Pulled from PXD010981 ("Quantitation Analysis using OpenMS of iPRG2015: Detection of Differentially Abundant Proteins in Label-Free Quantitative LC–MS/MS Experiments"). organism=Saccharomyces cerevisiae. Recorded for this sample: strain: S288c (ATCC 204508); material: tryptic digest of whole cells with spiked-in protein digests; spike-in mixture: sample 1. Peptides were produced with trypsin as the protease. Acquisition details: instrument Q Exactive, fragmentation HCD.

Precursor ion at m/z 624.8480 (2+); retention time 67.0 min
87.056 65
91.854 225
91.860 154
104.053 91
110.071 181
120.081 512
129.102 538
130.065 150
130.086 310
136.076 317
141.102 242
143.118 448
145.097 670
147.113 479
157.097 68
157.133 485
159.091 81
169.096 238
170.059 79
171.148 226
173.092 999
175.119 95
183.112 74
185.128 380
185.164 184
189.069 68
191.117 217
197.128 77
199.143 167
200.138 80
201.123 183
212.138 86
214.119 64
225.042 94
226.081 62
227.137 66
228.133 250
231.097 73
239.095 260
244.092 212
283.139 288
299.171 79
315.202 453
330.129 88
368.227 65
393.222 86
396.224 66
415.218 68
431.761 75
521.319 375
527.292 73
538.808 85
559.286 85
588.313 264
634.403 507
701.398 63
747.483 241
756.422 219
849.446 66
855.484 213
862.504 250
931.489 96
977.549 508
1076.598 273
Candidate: TAVDDIIAFRK (99%)
Mods: none
Precursor mass error: -4.8 ppm
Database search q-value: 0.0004
Protein: Uncharacterized glycosyl hydrolase YBR056W (YBR056W, P38081)
Protein positions: 444-454
Neutral mass: 1247.681 Da
Peaks accounted for:
120.081: immonium F
129.102: y(1)-H2O
130.086: y(1)-NH3
145.097: a(2)
147.113: y(1)
173.092: b(2)
330.129: internal VDD
431.761: y(7)^2+
521.319: y(4)
538.808: y(9)^2+
634.403: y(5)
747.483: y(6)
862.504: y(7)
977.549: y(8)
1076.598: y(9)